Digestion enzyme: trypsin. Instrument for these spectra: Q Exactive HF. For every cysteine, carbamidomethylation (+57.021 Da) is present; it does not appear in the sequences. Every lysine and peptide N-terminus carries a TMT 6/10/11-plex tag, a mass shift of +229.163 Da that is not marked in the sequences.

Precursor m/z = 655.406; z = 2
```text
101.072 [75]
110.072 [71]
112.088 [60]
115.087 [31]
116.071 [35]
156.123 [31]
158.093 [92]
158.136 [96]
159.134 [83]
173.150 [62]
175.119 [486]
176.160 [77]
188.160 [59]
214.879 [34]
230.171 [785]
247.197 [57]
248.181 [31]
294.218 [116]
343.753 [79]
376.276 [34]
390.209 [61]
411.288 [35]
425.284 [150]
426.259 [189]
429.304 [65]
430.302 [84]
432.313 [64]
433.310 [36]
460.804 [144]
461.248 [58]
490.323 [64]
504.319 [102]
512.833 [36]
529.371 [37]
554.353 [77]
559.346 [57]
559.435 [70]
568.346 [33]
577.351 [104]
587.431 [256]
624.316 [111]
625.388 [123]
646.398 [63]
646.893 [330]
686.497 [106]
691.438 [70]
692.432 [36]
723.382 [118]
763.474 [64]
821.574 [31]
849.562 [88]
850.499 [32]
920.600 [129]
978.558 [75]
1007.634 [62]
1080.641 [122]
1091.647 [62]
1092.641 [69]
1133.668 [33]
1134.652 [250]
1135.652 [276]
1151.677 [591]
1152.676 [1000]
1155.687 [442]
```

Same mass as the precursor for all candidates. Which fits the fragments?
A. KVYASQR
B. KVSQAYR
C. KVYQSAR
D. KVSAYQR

Answer: A
b and y ions matched: 13 for A, 6 for B, 8 for C and 8 for D.

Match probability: 99%
Fragment ions: 101.072 [Q immonium], 112.088 [R-NH3 immonium], 158.093 [y1-NH3], 175.119 [y1], 230.171 [cleaved tag], 390.209 [y3], 460.804 [b4^2], 461.248 [y4], 504.319 [b5^2], 559.346 [b6-H2O^2], 559.435 [a1], 568.346 [b6^2], 587.431 [b1], 624.316 [y5], 646.398 [p-H2O^2], 646.893 [p-NH3^2], 686.497 [b2], 723.382 [y6], 821.574 [a3], 849.562 [b3], 920.600 [b4], 1007.634 [b5]